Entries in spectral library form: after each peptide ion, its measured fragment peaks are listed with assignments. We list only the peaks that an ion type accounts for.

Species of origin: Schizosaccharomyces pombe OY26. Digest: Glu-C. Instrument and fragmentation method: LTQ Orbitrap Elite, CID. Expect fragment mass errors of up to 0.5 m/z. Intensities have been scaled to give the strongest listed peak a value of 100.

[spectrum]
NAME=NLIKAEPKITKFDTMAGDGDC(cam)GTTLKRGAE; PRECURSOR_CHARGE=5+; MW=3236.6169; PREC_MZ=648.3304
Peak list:
719.28   100 = y14++
547.01   59 = y16+++ or y10++
669.37   25 = b6+
820.24   19 = y16++
744.70   17 = y21+++
690.60   16 = y13++
870.71   16 = y17++
782.28   14 = y22+++
560.48   10 = y5+
452.32   10 = b4-NH3+
716.35   9 = b20+++
341.21   8 = b3+
673.46   8 = y6+
774.42   8 = y7+
604.54   8 = y11++
Confidence: very high

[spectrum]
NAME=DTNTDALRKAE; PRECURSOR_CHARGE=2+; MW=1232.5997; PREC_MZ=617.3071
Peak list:
559.92   100 = y10++
687.43   75 = y6+
802.54   66 = y7+
503.32   39 = y4+
803.43   31 = y7+ M+1
903.54   25 = y8+
530.33   24 = b5-NH3+
Confidence: very high

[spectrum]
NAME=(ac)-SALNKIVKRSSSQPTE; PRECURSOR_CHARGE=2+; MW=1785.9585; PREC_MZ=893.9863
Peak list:
1118.61   100 = y10+
721.63   93 = b13++
1019.56   63 = y9+
1231.67   52 = y11+
1441.88   51 = b13+
1119.66   48 = y10+ M+1
820.77   43 = b15++ or y15-H2O++
346.10   35 = y3+
1442.93   34 = b13+ M+1
1232.73   32 = y11+ M+1
1020.56   28 = y9+ M+1
669.36   27 = b6+
651.39   23 = b6-H2O+
829.55   19 = y15++
770.14   16 = b14++
1101.65   14 = y10-NH3+
1052.67   14 = b9+
1474.01   13 = y13+
670.51   12 = b6+ M+1
657.39   12 = b12++
768.49   11 = b7+
794.17   10 = y14++
1424.80   10 = b13-NH3+
1313.79   9 = b12+
556.21   9 = b5+
1100.59   9 = y10-H2O+
1208.67   8 = b11-H2O+
Confidence: very high

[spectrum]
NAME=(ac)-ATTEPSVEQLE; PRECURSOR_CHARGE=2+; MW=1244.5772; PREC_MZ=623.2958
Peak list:
801.44   100 = y7+
427.19   36 = b4-H2O+
1098.52   14 = b10+
445.27   13 = b4+
298.12   12 = b3-H2O+
802.44   11 = y7+ M+1
518.38   9 = y4+
261.15   6 = y2+
710.57   6 = b7-H2O+
967.45   5 = b9-H2O+
857.49   4 = b8+
985.51   4 = b9+
783.59   3 = y7-H2O+
728.55   3 = b7+
316.14   2 = b3+
428.14   2 = b4-H2O+ M+1
389.34   2 = y3+
500.42   2 = y4-H2O+
930.59   2 = y8+
1099.44   2 = b10+ M+1
Confidence: very high

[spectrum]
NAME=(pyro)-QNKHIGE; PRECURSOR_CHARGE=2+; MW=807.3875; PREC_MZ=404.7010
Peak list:
473.19   100 = b4-H2O+
604.31   79 = b5+
204.97   62 = y2+
340.16   31 = y6-H2O++
147.95   31 = y1+
474.21   28 = b4-H2O+ M+1
661.30   23 = b6+
605.34   21 = b5+ M+1
318.10   21 = y3+
186.97   19 = y2-H2O+
576.30   16 = a5+
491.17   13 = b4+
455.18   11 = y4+
662.33   7 = b6+ M+1
335.97   7 = b3-H2O+
Confidence: very high